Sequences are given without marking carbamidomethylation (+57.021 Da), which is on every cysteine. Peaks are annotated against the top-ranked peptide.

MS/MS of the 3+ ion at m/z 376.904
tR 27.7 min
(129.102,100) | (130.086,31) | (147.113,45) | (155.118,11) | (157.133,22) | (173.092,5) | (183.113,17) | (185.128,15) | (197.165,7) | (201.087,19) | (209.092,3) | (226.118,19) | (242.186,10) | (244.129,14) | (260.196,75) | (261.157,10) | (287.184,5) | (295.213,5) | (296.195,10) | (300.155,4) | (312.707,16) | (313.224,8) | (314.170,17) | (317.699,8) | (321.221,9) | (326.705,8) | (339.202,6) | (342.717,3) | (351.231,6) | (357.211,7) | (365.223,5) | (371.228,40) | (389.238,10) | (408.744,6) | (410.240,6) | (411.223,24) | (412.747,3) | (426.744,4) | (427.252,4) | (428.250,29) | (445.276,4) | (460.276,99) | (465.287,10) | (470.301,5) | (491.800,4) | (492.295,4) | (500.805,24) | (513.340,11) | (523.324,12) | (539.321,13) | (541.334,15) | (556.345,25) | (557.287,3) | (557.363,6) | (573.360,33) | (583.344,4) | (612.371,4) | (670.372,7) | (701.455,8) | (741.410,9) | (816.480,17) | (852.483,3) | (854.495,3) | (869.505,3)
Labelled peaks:
147.113 y1 +K
260.196 y2 +I
389.238 y3 +E
460.276 y4 +A
573.360 y5 +I
287.184 y5^2
701.455 y6 +K
351.231 y6^2
816.480 y7 +D
408.744 y7^2
465.287 y8^2 +L
500.805 y9^2 +A
313.224 b3 +KAL
428.250 b4 +D
556.345 b5 +K
869.505 b8 +IAE
491.800 b9^2 +I
129.102 y1-H2O
130.086 y1-NH3
242.186 y2-H2O
342.717 y6-NH3^2
492.295 y9-NH3^2
183.113 b2-NH3
295.213 b3-H2O
296.195 b3-NH3
410.240 b4-H2O
411.223 b4-NH3
539.321 b5-NH3
326.705 b6-NH3^2
852.483 b8-NH3
426.744 b8-NH3^2
371.228 precursor-NH3^3
157.133 int AL-CO
173.092 int AE-CO
185.128 int AL
201.087 int AE
244.129 int DK
300.155 int ALD
314.170 int IAE
357.211 int LDK
427.252 int IAEI
Leading candidate: KALDKIAEIK
Certainty: 99%
Modified residues: none | Formula: C51H93N13O15 | Theoretical neutral mass: 1127.6914 Da | Matched intensity: 81% | Organism: Homo sapiens | Observed mass: 1127.690 Da | Residues the ladder does not order: none

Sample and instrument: The analysed material came from Homo sapiens. Digestion protease: trypsin. Fragmented by HCD.